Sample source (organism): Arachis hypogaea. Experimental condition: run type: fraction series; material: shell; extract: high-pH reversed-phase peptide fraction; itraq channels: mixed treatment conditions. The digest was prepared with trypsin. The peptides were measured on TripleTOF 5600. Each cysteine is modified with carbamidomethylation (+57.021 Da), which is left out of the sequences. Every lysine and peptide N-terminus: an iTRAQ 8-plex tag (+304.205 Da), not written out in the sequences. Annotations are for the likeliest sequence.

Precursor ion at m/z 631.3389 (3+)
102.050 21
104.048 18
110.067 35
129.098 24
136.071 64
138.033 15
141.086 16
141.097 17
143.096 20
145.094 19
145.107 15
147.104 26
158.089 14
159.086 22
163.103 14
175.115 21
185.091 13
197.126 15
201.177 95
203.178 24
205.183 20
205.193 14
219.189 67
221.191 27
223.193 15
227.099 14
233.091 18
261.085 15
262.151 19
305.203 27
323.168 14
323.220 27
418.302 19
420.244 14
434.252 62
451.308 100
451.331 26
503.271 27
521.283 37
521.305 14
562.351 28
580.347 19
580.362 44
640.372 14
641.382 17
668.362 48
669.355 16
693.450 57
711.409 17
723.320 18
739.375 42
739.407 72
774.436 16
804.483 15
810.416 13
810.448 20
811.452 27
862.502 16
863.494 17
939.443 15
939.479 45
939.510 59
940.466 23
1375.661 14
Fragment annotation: 580.362: y2, 693.450: y3, 434.252: b1, 521.283: b2, 668.362: b3, 739.407: b4, 810.416: b5, 939.479: b6, 562.351: y2-H2O, 804.483: y4-H2O, 503.271: b2-H2O, 640.372: a3
Candidate: ESFAAEMELEK
Certainty: high
Could also be: none
Modifications: only the fixed ones
Molecular formula: C69[13C]14H134N18[15N]2O27S
Explained intensity: 26%
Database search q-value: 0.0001
Residues the ladder does not order: M7-E8, E10-K11